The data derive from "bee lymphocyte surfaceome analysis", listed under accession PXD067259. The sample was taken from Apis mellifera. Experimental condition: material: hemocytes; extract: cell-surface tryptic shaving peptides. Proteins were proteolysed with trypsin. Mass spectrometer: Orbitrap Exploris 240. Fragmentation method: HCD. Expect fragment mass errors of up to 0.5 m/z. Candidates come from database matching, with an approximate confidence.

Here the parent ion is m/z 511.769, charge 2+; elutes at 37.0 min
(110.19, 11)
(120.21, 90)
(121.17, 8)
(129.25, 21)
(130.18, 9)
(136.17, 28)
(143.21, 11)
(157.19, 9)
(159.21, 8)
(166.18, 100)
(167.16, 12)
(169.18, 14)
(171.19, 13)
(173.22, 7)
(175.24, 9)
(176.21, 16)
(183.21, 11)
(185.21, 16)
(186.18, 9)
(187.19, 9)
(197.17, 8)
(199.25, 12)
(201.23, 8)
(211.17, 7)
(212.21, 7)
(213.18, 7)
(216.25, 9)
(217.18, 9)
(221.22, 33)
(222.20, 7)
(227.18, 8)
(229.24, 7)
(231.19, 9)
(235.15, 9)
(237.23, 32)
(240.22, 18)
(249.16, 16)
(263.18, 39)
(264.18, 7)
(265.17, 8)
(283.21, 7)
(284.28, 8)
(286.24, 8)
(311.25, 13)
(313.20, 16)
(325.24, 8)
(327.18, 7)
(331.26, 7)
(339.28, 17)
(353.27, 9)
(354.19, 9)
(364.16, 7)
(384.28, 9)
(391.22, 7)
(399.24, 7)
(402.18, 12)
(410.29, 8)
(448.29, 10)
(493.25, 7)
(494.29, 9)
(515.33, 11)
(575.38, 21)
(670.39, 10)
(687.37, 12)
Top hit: IGYNPAAVAF
Reliability: confident, 99%
Modified residues: none
Elemental formula: C49H71N11O13
Monoisotopic mass: 1021.5233 Da
Cleavages seen: 5 of 9
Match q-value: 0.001
Precursor neutral mass: 1021.523 Da
Specificity: one end was not made by the enzyme
Order not shown by the fragments: I1-G2, Y3-N4, P5-A7
Ions assigned: 166.18 y1; 237.23 y2; 575.38 y6; 171.19 b2; 448.29 b4; 687.37 b7; 670.39 b7-NH3; 143.21 a2; 120.21 immonium F; 136.17 immonium Y